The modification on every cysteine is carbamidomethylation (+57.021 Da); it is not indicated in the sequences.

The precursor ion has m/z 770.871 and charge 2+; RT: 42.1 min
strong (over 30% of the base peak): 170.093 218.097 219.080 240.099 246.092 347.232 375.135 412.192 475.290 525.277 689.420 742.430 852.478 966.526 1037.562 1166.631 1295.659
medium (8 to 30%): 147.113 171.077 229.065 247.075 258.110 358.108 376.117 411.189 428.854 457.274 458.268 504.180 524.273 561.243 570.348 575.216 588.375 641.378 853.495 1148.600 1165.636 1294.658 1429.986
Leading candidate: N[Deamidated]MEQANYTIQSLK
Confidence: 0.65
Could also be: NMEQ[Deamidated]ANYTIQSLK (0.35)
The site of the modification is ambiguous.
Protein's organism: Homo sapiens
Labelled peaks, assuming the first: 147.113 [y1]; 347.232 [y3]; 475.290 [y4]; 588.375 [y5]; 689.420 [y6]; 852.478 [y7]; 966.526 [y8]; 1037.562 [y9]; 1165.636 [y10]; 1294.658 [y11]; 247.075 [b2]; 376.117 [b3]; 504.180 [b4]; 575.216 [b5]; 457.274 [y4-H2O]; 458.268 [y4-NH3]; 1148.600 [y10-NH3]; 229.065 [b2-H2O]; 358.108 [b3-H2O]; 219.080 [a2]; 240.099 [int. EQ-H2O]; 258.110 [int. EQ]

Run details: The sample was sourced from Homo sapiens. Fragmentation: HCD.